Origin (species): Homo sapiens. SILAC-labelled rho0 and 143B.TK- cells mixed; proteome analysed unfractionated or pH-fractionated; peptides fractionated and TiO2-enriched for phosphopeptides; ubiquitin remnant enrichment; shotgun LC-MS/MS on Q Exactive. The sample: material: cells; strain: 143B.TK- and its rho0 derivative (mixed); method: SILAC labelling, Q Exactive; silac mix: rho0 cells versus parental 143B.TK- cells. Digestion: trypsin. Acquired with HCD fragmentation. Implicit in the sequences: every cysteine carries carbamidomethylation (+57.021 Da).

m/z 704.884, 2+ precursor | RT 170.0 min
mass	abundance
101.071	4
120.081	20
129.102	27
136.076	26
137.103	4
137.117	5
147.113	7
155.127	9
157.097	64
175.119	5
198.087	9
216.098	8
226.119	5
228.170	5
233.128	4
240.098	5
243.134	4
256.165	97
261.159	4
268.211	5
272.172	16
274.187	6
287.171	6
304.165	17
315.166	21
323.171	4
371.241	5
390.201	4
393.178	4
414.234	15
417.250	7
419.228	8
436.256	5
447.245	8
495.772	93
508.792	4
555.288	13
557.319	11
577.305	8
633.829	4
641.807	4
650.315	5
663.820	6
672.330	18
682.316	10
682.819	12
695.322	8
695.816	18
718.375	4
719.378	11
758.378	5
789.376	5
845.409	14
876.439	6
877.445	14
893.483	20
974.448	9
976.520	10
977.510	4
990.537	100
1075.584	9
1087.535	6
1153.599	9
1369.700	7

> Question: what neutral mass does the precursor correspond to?
Evaluating 2 × (m/z − 1.00728) gives 1407.753 Da.

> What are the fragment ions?
  175.119 y1 +R
  272.172 y2 +P
  555.288 y5 +PGE
  893.483 y8 +PQL
  447.245 y8²⁺
  990.537 y9 +P
  495.772 y9²⁺
  1153.599 y10 +Y
  577.305 y10²⁺
  157.097 b1 +(+43.01)-I
  256.165 b2 +V
  419.228 b3 +Y
  129.102 a1
  228.170 a2
  226.119 int. PQ
  323.171 int. PPQ
  436.256 int. PPQL
  101.071 Q immonium
  136.076 Y immonium

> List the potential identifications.
(+43.01)-IVYPPQLPGEPR (confidence 99%)

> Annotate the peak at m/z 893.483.
m/z 893.483 corresponds to y8, i.e. the last 8 residues (PQLPGEPR), charge 1+.